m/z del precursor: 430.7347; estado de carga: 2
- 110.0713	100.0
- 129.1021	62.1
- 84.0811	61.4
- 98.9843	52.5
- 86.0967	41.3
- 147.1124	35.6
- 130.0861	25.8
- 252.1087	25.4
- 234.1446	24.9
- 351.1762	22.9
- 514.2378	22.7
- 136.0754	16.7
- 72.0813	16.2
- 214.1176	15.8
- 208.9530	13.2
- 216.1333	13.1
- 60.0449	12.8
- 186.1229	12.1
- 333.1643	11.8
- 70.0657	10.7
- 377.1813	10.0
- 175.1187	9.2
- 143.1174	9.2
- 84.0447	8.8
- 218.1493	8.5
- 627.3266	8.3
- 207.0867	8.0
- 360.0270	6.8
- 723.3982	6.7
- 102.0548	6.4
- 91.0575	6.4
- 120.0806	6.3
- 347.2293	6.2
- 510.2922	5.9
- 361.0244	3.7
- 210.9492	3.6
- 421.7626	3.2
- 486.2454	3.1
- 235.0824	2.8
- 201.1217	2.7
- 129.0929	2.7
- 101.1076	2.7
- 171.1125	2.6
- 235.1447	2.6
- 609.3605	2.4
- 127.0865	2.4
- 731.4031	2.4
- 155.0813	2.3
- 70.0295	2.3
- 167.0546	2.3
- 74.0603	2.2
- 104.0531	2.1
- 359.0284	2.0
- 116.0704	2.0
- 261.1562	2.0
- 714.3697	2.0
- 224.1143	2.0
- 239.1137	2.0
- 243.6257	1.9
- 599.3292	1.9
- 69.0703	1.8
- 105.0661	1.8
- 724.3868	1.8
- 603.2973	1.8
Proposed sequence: HNVYLSK (0.99)
Modifications: none; Precursor mass error: -0.4 ppm; Explained intensity: 74%; Source protein: Translation initiation factor eIF2B subunit epsilon (MEDL_52497, A0A8S3UD91); Position in protein: 312-318; Species: Mytilus edulis
Matched peaks:
- 110.0713	100.0 (Imm-H)
- 129.1021	62.1 (y_1-18)
- 84.0811	61.4 (Imm-K-17)
- 98.9843	52.5 (unknown)
- 86.0967	41.3 (Imm-L/I)
- 147.1124	35.6 (y_1)
- 130.0861	25.8 (y_1-17)
- 252.1087	25.4 (b_2)
- 234.1446	24.9 (y_2)
- 351.1762	22.9 (b_3)
- 514.2378	22.7 (b_4)
- 136.0754	16.7 (Imm-Y)
- 72.0813	16.2 (Imm-V)
- 214.1176	15.8 (NV internal)
- 208.9530	13.2 (unknown)
- 216.1333	13.1 (y_2-18)
- 60.0449	12.8 (Imm-S)
- 186.1229	12.1 (NV-28 internal)
- 333.1643	11.8 (b_3-18)
- 70.0657	10.7 (unknown)
- 377.1813	10.0 (NVY internal)
- 175.1187	9.2 (unknown)
- 143.1174	9.2 (unknown)
- 84.0447	8.8 (unknown)
- 218.1493	8.5 (unknown)
- 627.3266	8.3 (b_5)
- 207.0867	8.0 (unknown)
- 360.0270	6.8 (unknown)
- 723.3982	6.7 (y_6)
- 102.0548	6.4 (unknown)
- 91.0575	6.4 (unknown)
- 120.0806	6.3 (unknown)
- 347.2293	6.2 (y_3)
- 510.2922	5.9 (y_4)
- 361.0244	3.7 (unknown)
- 210.9492	3.6 (unknown)
- 421.7626	3.2 (unknown)
- 486.2454	3.1 (a_4)
- 235.0824	2.8 (b_2-17)
- 201.1217	2.7 (LS internal)
- 129.0929	2.7 (unknown)
- 101.1076	2.7 (Imm-K)
- 171.1125	2.6 (unknown)
- 235.1447	2.6 (unknown)
- 609.3605	2.4 (y_5)
- 127.0865	2.4 (unknown)
- 731.4031	2.4 (unknown)
- 155.0813	2.3 (unknown)
- 70.0295	2.3 (unknown)
- 167.0546	2.3 (unknown)
- 74.0603	2.2 (unknown)
- 104.0531	2.1 (unknown)
- 359.0284	2.0 (unknown)
- 116.0704	2.0 (unknown)
- 261.1562	2.0 (unknown)
- 714.3697	2.0 (unknown)
- 224.1143	2.0 (a_2)
- 239.1137	2.0 (unknown)
- 243.6257	1.9 (unknown)
- 599.3292	1.9 (a_5)
- 69.0703	1.8 (unknown)
- 105.0661	1.8 (unknown)
- 724.3868	1.8 (unknown)
- 603.2973	1.8 (unknown)

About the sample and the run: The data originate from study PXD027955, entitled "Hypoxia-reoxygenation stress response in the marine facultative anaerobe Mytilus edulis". Sampled organism(s): Mytilus edulis. Sample details: material: digestive gland mitochondria; extract: phosphoprotein enrichment; treatment: hypoxia-reoxygenation (10 min anoxia, 15 min reoxygenation). Digestion was done with trypsin. Mass spectrometer: Q Exactive.